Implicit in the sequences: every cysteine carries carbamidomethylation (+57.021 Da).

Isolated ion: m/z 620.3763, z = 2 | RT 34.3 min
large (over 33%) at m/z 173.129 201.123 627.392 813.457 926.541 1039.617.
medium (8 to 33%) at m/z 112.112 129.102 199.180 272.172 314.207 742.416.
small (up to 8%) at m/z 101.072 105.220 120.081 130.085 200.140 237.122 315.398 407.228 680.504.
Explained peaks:
y2 272.17
y5 627.39
y6 742.42
y7 813.46
y7^2 407.23
y8 926.54
y9 1039.62
b2 201.12
b3 314.21
a2 173.13
Best candidate: TVIIADNLKPR
Estimated probability: 0.99
Also possible: -
Mods: none
Formula: C55H98N16O16
Intensity explained: 84%
Residues whose order the peaks leave open: T1-V2, N7-K9, P10-R11

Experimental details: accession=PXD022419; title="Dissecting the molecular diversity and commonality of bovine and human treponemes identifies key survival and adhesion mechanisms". Sample details: organism: Treponema pedis; material: cell pellet. The protein sample was treated with trypsin for digestion. For these measurements the instrument was Q Exactive.